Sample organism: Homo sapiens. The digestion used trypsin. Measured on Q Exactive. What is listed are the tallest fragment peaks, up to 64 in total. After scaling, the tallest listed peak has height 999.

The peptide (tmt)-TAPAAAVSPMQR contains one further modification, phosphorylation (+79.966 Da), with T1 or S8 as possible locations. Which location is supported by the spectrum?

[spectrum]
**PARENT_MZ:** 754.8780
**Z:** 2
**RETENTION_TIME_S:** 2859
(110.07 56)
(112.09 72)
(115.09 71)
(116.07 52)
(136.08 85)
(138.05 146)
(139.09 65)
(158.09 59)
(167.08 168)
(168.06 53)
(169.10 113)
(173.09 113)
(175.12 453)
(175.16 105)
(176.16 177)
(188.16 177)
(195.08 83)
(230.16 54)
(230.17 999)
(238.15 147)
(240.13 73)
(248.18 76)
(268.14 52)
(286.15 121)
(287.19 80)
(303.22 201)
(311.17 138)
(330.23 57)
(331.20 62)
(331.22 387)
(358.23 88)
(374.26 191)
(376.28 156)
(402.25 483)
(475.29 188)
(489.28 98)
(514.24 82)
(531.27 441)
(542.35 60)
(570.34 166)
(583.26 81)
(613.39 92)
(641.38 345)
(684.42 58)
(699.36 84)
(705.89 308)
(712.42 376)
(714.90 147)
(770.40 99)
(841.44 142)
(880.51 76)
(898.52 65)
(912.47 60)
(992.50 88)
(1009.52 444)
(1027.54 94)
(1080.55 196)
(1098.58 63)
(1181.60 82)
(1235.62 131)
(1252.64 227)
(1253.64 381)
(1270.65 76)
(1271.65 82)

So it is S8: (tmt)-TAPAAAVS(ph)PMQR. S8 accounts for b1 at 331.22, b2 at 402.25 and b6 at 712.42, which T1 cannot do.

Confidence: 99%
Assignments:
imm R-NH3 112.09
y1-NH3 158.09
internal AP 169.10
y1 175.12
tag ion 230.17
internal APA 240.13
y2-NH3 286.15
a1 303.22
internal APAA 311.17
b1 331.22
a2 374.26
b2 402.25
y4-NH3 514.24
y4 531.27
a4 542.35
b4 570.34
a5 613.39
b5 641.38
a6 684.42
y6-H3PO4 699.36
prec-H3PO4++ 705.89
b6 712.42
y7-H3PO4 770.40
y8-H3PO4 841.44
b8-H3PO4 880.51
y9-H3PO4 912.47
y10-H3PO4 1009.52
y11-H3PO4 1080.55